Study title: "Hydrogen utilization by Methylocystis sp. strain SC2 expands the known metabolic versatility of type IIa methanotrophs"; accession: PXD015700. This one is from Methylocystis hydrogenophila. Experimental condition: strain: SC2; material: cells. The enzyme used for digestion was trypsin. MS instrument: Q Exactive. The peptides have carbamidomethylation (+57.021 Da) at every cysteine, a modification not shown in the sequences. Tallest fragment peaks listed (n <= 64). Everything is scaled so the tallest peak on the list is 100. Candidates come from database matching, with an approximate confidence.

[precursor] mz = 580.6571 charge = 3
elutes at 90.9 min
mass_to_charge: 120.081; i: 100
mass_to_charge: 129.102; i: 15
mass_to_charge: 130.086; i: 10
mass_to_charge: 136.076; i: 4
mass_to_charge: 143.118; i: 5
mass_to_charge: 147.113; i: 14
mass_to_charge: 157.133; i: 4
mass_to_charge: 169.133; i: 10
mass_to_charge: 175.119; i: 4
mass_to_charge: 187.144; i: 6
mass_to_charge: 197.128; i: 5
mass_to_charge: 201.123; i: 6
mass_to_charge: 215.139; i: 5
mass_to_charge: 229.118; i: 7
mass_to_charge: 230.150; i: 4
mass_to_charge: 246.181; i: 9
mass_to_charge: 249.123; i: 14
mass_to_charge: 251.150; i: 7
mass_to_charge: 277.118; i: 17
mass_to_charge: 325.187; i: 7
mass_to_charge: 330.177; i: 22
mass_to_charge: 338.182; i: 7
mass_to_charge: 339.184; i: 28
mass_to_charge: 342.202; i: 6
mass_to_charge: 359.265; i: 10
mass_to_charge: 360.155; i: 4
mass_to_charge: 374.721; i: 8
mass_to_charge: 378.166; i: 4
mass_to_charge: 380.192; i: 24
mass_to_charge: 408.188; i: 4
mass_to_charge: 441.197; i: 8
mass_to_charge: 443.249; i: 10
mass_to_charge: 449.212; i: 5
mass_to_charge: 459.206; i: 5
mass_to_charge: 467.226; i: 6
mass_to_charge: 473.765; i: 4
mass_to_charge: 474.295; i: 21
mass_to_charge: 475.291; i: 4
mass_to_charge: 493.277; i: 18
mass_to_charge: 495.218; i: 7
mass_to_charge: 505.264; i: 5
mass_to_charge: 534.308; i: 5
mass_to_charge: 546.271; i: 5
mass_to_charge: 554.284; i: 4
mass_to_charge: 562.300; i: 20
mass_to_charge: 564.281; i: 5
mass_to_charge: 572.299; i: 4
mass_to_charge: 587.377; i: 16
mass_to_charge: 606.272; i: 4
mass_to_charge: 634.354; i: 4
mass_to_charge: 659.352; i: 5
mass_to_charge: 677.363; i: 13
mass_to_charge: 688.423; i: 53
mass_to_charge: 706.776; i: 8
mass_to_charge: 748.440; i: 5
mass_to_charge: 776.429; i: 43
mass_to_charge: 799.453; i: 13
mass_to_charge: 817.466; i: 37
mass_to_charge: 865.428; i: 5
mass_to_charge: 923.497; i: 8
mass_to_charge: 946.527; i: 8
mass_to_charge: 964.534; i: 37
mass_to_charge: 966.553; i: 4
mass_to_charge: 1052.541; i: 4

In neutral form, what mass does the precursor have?
Take the m/z, subtract 1.00728, multiply what remains by 3, and you get 1738.949 Da.

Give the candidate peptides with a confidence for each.
IEHLSPVFETIDLVK (prob. 0.99)

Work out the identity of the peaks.
y1 147.11
y2 246.18
y3 359.27
y4 474.30
y5 587.38
y6 688.42
y7 817.47
y8 964.53
b3 380.19
b4 493.28
b6 677.36
b6++ 339.18
b7 776.43
b8 923.50
b9 1052.54
y1-H2O 129.10
y1-NH3 130.09
y7-H2O 799.45
y8-H2O 946.53
y8-H2O++ 473.77
b5-H2O 562.30
b6-H2O 659.35
b6-H2O++ 330.18
a2 215.14
a7 748.44
internal PV-CO 169.13
internal PV 197.13
internal LS 201.12
internal ID 229.12
internal FE-CO 249.12
internal HL 251.15
internal FE 277.12
internal HLS 338.18
internal IDL 342.20
internal FET-H2O 360.16
internal FET 378.17
internal TIDL 443.25
internal ETID 459.21
internal EHLS 467.23
F immonium 120.08

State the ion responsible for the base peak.
You are looking at F immonium at m/z 120.081, which corresponds to the immonium ion of phenylalanine.

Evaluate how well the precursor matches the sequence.
The theoretical m/z is 580.6575, which gives an error of -0.6 ppm.